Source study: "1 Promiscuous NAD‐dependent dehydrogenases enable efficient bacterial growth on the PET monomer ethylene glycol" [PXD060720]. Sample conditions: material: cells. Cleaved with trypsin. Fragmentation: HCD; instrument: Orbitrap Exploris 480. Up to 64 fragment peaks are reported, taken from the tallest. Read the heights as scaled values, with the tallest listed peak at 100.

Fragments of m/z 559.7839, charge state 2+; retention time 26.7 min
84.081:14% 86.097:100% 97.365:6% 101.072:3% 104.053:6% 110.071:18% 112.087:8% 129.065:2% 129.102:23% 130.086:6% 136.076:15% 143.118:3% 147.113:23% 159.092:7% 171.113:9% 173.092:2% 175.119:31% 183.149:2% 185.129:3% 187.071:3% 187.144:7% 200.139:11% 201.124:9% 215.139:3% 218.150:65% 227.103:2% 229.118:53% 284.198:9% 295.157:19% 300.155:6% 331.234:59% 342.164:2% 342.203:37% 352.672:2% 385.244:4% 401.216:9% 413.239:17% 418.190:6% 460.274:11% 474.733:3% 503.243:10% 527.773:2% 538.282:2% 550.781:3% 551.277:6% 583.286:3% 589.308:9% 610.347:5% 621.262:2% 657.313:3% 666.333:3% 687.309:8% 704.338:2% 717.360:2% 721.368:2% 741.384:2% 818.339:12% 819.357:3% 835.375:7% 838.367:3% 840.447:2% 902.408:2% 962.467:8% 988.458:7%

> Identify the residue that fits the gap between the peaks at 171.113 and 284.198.
The observed gap, 113.085, agrees with the residue mass of leucine or isoleucine (L/I), 113.084.

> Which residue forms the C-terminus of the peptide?
Arginine, i.e. R.

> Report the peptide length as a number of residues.
It has 9 residues.

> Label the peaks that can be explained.
175.119 [y1 +R], 589.308 [y4 +EER], 295.157 [y4(2+)], 704.338 [y5 +D], 352.672 [y5(2+)], 835.375 [y6 +M], 418.190 [y6(2+)], 474.733 [y7(2+) +I], 503.243 [y8(2+) +G], 171.113 [b2 +LG], 284.198 [b3 +I], 687.309 [y5-17], 818.339 [y6-17], 988.458 [y8-17], 143.118 [a2], 550.781 [precursor-18(2+)], 551.277 [precursor-17(2+)], 86.097 [imm. L/I], 104.053 [imm. M], 112.087 [imm. R-17]

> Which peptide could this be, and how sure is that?
  LGIMDEERR, probability 0.98

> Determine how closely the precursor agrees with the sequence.
Against the calculated m/z of 559.7848, the error is -1.6 ppm.

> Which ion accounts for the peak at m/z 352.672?
The identity of the m/z 352.672 peak is y5(2+): the last 5 residues (DEERR), charge 2+.